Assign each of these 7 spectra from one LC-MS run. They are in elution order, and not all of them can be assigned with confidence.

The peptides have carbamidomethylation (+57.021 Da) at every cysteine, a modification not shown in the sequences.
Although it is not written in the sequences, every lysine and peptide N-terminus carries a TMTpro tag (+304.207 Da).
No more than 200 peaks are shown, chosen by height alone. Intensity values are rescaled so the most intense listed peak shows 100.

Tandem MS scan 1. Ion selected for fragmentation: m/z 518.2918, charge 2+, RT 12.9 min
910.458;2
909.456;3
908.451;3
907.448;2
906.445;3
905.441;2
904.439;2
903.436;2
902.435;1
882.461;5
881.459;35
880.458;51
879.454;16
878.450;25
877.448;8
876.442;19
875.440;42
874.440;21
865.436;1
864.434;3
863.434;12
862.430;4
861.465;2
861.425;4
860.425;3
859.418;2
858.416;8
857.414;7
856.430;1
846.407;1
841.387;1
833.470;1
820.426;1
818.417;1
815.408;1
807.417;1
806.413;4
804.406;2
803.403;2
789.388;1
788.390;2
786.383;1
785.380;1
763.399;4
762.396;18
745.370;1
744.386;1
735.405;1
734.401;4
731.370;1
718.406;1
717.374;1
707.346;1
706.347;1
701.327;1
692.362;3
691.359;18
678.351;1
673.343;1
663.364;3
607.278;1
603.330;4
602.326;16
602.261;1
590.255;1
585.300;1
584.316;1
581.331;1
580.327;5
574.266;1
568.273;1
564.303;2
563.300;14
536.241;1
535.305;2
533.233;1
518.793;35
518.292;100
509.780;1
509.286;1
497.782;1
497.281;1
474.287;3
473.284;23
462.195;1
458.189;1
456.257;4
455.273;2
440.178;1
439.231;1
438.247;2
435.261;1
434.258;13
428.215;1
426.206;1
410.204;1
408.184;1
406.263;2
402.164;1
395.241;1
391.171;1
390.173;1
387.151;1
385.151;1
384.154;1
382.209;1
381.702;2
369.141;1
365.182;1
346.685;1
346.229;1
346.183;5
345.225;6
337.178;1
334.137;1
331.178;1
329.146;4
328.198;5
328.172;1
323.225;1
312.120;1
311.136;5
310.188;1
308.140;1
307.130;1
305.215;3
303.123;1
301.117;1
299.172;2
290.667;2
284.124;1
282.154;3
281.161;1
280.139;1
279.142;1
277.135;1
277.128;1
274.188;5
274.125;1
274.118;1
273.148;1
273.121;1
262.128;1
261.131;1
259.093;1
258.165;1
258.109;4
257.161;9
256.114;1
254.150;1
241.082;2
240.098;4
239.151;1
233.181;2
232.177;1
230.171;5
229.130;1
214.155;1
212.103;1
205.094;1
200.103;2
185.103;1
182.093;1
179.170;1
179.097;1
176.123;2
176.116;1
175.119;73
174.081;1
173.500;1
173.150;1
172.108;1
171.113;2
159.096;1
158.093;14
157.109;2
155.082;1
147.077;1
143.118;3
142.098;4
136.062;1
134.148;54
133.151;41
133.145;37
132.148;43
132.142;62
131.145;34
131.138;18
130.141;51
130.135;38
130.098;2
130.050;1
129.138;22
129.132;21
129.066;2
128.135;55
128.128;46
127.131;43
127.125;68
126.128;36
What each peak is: no assignments
Top candidate: none found

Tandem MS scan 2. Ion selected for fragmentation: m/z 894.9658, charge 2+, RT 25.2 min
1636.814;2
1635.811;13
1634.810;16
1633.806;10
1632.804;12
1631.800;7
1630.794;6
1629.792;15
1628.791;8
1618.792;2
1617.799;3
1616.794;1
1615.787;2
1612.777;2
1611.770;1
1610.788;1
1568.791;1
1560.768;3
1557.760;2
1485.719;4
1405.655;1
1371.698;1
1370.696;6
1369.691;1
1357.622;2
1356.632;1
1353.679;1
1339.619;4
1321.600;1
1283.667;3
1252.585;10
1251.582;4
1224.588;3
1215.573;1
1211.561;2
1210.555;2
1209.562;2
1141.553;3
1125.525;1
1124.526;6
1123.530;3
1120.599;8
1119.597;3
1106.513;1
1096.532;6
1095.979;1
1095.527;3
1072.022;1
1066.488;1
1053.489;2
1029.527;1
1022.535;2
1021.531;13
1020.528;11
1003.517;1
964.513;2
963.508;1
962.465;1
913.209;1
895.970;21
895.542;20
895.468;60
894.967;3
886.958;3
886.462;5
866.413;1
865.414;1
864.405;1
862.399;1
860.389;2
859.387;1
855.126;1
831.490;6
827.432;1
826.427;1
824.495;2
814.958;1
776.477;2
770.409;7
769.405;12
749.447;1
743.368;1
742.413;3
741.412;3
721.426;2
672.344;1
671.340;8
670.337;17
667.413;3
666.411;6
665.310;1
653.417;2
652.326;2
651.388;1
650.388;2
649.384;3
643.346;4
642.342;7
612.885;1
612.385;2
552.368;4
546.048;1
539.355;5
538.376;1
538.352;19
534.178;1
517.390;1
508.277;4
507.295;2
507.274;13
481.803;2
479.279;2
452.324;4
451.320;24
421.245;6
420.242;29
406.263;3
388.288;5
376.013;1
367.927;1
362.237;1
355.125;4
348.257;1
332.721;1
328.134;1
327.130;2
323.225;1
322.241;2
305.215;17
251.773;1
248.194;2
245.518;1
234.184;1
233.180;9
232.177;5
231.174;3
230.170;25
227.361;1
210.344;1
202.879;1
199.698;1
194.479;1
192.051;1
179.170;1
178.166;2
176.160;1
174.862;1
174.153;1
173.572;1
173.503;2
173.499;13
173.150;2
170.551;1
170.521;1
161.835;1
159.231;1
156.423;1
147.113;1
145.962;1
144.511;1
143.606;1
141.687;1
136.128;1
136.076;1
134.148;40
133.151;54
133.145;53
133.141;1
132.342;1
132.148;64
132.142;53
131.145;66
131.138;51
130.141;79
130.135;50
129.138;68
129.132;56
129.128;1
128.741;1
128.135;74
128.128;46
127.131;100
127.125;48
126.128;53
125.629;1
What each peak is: no assignments
Top candidate: no reliable match

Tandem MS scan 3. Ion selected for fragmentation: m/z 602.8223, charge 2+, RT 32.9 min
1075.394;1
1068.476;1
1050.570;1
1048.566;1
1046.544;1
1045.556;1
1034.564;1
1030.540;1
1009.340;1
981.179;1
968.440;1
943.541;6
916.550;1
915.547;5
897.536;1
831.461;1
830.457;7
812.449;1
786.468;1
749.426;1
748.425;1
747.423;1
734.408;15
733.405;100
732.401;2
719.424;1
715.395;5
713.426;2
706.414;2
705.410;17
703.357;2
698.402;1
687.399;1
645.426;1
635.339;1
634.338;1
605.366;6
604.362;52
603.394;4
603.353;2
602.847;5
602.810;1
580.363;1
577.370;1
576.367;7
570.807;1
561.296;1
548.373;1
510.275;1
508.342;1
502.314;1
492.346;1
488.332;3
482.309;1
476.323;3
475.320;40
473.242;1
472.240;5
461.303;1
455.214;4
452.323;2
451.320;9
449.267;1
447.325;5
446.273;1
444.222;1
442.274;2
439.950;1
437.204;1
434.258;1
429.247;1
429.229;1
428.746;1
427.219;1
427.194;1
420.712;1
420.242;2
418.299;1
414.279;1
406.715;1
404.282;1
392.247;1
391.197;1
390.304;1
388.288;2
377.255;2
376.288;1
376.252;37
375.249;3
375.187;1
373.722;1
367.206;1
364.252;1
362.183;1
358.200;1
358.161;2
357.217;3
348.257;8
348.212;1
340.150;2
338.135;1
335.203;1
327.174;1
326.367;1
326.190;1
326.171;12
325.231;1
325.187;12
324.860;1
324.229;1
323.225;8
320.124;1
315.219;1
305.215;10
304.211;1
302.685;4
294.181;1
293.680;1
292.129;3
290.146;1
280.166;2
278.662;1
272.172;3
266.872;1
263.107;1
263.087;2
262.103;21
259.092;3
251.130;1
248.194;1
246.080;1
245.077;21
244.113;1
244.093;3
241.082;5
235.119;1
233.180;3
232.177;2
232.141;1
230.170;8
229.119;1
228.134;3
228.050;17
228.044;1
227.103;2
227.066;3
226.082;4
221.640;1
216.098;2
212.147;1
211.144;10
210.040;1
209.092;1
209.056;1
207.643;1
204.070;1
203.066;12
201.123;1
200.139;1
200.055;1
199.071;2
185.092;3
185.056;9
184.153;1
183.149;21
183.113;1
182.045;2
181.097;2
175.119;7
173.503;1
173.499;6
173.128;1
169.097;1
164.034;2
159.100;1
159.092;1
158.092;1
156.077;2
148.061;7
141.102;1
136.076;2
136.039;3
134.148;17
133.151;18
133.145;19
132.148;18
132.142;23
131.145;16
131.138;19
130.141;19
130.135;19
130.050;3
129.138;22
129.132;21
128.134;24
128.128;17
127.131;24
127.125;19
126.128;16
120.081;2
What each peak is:
148.061 y1
262.103 y2
375.187 y3
472.240 y4
376.252 b1
475.320 b2
733.405 b4
830.457 b5
943.541 b6
130.050 y1-H2O
244.093 y2-H2O
245.077 y2-NH3
358.161 y3-NH3
455.214 y4-NH3
715.395 b4-H2O
812.449 b5-H2O
348.257 a1
447.325 a2
576.367 a3
705.410 a4
915.547 a6
183.149 int. PL-CO
200.139 int. LN-CO
201.123 int. VE-CO
209.092 int. EP-H2O
211.144 int. PL
227.103 int. EP
228.134 int. LN
229.119 int. VE
241.082 int. EE-H2O
259.092 int. EE
325.187 int. PLN
305.215 tag ion
126.128 reporter
127.125 reporter
127.131 reporter
128.128 reporter
128.134 reporter
129.132 reporter
129.138 reporter
130.135 reporter
130.141 reporter
131.138 reporter
131.145 reporter
132.142 reporter
132.148 reporter
133.145 reporter
133.151 reporter
134.148 reporter
184.153 int. PL-CO isotope
212.147 int. PL isotope
246.080 y2-NH3 isotope
263.107 y2 isotope
326.190 int. PLN isotope
377.255 b1 isotope
473.242 y4 isotope
476.323 b2 isotope
577.370 a3 isotope
706.414 a4 isotope
734.408 b4 isotope
831.461 b5 isotope
916.550 a6 isotope
Top candidate: AVEEPLNE
Probability correct: 0.85
Next best: none found

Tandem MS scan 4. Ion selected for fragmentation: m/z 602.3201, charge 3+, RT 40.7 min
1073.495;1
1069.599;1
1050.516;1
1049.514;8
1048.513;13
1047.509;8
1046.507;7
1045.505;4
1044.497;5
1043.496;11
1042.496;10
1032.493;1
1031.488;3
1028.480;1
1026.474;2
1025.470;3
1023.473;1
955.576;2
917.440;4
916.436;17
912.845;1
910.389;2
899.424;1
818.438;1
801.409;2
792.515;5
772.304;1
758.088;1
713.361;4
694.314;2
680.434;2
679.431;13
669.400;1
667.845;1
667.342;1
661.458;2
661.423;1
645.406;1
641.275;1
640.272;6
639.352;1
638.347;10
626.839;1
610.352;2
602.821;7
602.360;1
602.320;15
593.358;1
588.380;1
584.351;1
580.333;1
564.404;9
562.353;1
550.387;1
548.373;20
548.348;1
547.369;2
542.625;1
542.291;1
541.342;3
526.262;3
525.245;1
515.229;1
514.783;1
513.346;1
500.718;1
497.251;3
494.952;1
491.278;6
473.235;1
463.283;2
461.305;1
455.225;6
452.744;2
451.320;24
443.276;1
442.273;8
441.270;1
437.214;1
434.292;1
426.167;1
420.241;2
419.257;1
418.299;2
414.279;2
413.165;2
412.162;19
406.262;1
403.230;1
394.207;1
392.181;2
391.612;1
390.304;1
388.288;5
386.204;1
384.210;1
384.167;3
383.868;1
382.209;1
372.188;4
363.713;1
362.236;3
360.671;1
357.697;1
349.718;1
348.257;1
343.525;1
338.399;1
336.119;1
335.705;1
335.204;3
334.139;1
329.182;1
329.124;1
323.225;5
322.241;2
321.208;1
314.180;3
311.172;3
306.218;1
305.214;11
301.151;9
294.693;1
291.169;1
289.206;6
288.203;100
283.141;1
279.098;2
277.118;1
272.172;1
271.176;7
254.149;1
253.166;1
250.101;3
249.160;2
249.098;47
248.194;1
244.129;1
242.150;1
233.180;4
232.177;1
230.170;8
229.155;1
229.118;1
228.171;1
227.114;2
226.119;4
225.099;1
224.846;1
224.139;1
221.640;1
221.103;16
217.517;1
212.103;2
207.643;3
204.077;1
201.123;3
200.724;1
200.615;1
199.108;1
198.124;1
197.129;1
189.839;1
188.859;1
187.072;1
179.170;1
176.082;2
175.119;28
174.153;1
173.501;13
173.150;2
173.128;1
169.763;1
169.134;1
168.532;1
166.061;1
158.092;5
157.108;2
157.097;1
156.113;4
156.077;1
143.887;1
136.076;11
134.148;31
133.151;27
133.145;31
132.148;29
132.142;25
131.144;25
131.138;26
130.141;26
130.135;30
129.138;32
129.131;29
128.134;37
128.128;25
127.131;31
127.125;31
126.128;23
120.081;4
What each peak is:
175.119 y1
437.214 y3
283.141 y4++
694.314 y5
910.389 y7
1023.473 y8
442.273 b1
221.640 b1++
541.342 b2
271.176 b2++
669.400 b3
335.204 b3++
157.108 y1-H2O
158.092 y1-NH3
414.279 a1
513.346 a2
602.320 parent+++
120.081 Imm-F
305.214 tag ion
126.128 reporter
127.125 reporter
127.131 reporter
128.128 reporter
128.134 reporter
129.131 reporter
129.138 reporter
130.135 reporter
130.141 reporter
131.138 reporter
131.144 reporter
132.142 reporter
132.148 reporter
133.145 reporter
133.151 reporter
134.148 reporter
306.218 tag ion isotope
335.705 b3++ isotope
443.276 b1 isotope
Top candidate: HVQILTDEQFDR
Probability correct: 0.40
Next best: none found

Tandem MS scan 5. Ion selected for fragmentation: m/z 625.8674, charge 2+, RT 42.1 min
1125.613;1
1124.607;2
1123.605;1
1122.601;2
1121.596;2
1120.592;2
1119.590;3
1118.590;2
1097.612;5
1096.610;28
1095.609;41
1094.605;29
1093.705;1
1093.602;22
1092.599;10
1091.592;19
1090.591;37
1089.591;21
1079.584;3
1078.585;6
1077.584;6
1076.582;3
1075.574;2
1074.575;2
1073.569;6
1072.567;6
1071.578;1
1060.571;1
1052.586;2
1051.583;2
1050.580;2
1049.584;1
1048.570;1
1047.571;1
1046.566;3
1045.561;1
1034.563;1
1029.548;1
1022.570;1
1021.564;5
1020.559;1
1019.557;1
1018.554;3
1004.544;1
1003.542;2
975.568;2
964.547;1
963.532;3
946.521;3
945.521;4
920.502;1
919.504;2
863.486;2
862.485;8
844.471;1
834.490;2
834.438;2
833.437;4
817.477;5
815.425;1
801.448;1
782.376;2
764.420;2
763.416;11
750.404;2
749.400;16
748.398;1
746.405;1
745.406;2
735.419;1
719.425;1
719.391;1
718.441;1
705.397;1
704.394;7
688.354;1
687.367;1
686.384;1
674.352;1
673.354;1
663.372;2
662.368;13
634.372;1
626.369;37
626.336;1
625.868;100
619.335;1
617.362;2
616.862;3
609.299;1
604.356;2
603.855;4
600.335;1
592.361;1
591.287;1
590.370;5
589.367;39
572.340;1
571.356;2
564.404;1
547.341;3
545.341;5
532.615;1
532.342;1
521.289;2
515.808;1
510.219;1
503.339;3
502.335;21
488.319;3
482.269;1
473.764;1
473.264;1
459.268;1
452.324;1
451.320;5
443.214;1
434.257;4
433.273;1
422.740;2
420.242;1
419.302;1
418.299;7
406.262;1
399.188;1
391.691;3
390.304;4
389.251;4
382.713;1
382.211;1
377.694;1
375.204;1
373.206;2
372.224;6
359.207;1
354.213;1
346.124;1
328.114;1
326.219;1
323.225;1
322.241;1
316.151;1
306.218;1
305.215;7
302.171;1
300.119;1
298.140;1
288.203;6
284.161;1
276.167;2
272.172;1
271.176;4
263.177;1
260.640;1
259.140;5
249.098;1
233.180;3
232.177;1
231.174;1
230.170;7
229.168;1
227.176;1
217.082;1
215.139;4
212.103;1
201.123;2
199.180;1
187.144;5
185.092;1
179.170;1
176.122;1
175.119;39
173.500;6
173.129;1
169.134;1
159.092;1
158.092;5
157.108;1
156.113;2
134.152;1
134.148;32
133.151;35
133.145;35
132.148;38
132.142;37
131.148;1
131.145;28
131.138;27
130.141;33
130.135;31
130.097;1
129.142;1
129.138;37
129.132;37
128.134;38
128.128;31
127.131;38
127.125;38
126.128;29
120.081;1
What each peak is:
175.119 y1
288.203 y2
389.251 y3
502.335 y4
589.367 y5
704.394 y6
817.477 y7
434.257 b1
547.341 b2
662.368 b3
749.400 b4
862.485 b5
963.532 b6
157.108 y1-H2O
158.092 y1-NH3
271.176 y2-NH3
372.224 y3-NH3
571.356 y5-H2O
572.340 y5-NH3
686.384 y6-H2O
687.367 y6-NH3
844.471 b5-H2O
945.521 b6-H2O
406.262 a1
634.372 a3
834.490 a5
616.862 parent-H2O++
625.868 parent++
284.161 int. SIT-H2O
298.140 int. LDS-H2O
302.171 int. SIT
316.151 int. LDS
305.215 tag ion
126.128 reporter
127.125 reporter
127.131 reporter
128.128 reporter
128.134 reporter
129.132 reporter
129.138 reporter
129.142 reporter
130.135 reporter
130.141 reporter
131.138 reporter
131.145 reporter
131.148 reporter
132.142 reporter
132.148 reporter
133.145 reporter
133.151 reporter
134.148 reporter
134.152 reporter
176.122 y1 isotope
306.218 tag ion isotope
503.339 y4 isotope
590.370 y5 isotope
617.362 parent-H2O++ isotope
626.369 parent++ isotope
663.372 b3 isotope
705.397 y6 isotope
750.404 b4 isotope
863.486 b5 isotope
946.521 b6-H2O isotope
Top candidate: ELDSITLR
Probability correct: 0.70
Next best: ELDSTILR, 0.05

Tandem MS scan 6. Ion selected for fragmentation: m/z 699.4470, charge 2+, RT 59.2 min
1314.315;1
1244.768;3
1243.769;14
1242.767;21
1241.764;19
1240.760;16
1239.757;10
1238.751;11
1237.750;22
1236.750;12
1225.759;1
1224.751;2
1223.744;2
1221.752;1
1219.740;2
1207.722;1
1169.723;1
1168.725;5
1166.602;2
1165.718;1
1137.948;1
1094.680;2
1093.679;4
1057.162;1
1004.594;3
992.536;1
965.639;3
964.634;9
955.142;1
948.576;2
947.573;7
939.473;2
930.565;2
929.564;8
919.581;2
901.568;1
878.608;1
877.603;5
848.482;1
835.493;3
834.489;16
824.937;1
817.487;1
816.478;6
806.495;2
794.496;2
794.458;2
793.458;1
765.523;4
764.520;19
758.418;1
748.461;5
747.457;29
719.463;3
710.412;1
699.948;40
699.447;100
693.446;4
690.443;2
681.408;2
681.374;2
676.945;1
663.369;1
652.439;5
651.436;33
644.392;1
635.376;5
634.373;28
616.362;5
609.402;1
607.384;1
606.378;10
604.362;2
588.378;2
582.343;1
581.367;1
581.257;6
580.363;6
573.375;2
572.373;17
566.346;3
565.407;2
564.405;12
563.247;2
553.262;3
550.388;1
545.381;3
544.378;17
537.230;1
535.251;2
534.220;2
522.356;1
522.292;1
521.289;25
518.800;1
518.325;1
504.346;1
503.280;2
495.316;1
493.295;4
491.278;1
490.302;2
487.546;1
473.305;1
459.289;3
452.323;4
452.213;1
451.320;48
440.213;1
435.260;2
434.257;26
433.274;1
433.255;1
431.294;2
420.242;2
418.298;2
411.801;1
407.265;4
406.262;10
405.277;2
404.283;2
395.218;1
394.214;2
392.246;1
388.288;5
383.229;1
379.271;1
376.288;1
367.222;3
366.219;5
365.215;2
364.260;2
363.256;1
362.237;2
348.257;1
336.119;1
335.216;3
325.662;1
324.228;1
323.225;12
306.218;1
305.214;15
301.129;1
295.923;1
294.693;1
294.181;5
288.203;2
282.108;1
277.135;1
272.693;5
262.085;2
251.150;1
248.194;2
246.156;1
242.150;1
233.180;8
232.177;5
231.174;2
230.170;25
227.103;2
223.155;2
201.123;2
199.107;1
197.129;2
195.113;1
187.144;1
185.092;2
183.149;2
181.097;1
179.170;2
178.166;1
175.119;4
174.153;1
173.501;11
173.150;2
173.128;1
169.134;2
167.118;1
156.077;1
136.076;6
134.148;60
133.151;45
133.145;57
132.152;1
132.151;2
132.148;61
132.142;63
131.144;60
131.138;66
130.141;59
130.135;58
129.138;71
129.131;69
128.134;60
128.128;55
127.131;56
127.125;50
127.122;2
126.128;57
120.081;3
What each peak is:
451.320 y1
564.405 y2
651.436 y3
764.520 y4
877.603 y5
964.634 y6
434.257 b1
521.289 b2
634.373 b3
747.457 b4
834.489 b5
947.573 b6
503.280 b2-H2O
616.362 b3-H2O
816.478 b5-H2O
929.564 b6-H2O
406.262 a1
493.295 a2
606.378 a3
719.463 a4
806.495 a5
919.581 a6
690.443 parent-H2O++
699.447 parent++
173.128 int. SI-CO
201.123 int. SI
305.214 tag ion
126.128 reporter
127.122 reporter
127.125 reporter
127.131 reporter
128.128 reporter
128.134 reporter
129.131 reporter
129.138 reporter
130.135 reporter
130.141 reporter
131.138 reporter
131.144 reporter
132.142 reporter
132.148 reporter
132.151 reporter
132.152 reporter
133.145 reporter
133.151 reporter
134.148 reporter
306.218 tag ion isotope
407.265 a1 isotope
435.260 b1 isotope
452.323 y1 isotope
522.292 b2 isotope
565.407 y2 isotope
607.384 a3 isotope
635.376 b3 isotope
652.439 y3 isotope
699.948 parent++ isotope
748.461 b4 isotope
765.523 y4 isotope
817.487 b5-H2O isotope
835.493 b5 isotope
878.608 y5 isotope
930.565 b6-H2O isotope
948.576 b6 isotope
965.639 y6 isotope
Top candidate: ESIISLK
Probability correct: 0.90
Next best: none found

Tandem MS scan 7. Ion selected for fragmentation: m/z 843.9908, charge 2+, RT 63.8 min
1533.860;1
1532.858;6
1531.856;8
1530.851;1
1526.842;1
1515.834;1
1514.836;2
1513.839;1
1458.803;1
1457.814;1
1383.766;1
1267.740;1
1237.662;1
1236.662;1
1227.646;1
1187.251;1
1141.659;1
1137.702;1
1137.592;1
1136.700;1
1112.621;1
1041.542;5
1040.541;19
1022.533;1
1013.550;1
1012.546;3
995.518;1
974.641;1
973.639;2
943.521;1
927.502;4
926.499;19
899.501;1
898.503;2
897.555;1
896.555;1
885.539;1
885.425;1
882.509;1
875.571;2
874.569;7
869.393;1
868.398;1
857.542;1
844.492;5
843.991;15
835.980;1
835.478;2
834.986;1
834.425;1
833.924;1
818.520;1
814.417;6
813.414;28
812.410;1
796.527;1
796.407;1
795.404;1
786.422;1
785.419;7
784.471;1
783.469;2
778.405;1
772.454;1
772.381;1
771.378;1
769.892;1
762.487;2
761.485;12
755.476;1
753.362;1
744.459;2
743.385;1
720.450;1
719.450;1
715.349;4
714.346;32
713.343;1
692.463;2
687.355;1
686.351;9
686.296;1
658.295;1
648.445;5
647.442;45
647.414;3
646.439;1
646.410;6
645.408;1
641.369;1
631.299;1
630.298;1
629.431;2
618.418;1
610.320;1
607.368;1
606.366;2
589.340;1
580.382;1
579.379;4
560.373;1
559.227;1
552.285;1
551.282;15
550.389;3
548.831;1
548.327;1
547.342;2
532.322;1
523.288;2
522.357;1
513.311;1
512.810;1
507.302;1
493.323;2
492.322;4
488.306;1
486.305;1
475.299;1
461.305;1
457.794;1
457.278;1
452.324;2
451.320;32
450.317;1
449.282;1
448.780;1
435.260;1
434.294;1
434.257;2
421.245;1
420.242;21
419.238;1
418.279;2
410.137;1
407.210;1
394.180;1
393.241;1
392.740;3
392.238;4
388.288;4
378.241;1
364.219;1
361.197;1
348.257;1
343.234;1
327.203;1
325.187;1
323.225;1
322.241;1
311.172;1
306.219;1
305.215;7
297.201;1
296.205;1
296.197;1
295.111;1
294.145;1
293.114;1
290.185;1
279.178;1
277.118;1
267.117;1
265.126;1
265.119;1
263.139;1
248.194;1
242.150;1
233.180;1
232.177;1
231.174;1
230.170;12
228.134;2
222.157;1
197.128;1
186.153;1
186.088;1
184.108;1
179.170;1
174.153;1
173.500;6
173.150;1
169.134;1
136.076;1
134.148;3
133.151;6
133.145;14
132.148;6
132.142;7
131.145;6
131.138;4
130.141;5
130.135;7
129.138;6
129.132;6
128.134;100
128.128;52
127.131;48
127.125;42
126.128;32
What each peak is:
451.320 y1
579.379 y2
692.463 y3
1136.700 y7
1267.740 y8
420.242 b1
551.282 b2
995.518 b6
1236.662 b8
434.294 y1-NH3
523.288 a2
834.986 parent-H2O++
835.478 parent-NH3++
843.991 parent++
305.215 tag ion
126.128 reporter
127.125 reporter
127.131 reporter
128.128 reporter
128.134 reporter
129.132 reporter
129.138 reporter
130.135 reporter
130.141 reporter
131.138 reporter
131.145 reporter
132.142 reporter
132.148 reporter
133.145 reporter
133.151 reporter
134.148 reporter
306.219 tag ion isotope
421.245 b1 isotope
452.324 y1 isotope
552.285 b2 isotope
580.382 y2 isotope
835.980 parent-NH3++ isotope
844.492 parent++ isotope
1137.702 y7 isotope
1237.662 b8 isotope
Top candidate: DMLPSFLQK
Probability correct: 0.35
Next best: none found

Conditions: The sample was obtained from Rattus norvegicus. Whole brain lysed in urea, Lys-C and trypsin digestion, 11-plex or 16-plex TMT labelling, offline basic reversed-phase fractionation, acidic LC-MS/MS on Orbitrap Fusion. Sample conditions: material: whole brain. The protein sample was treated with trypsin for digestion. Instrument used: Orbitrap Fusion. Fragmentation used: HCD.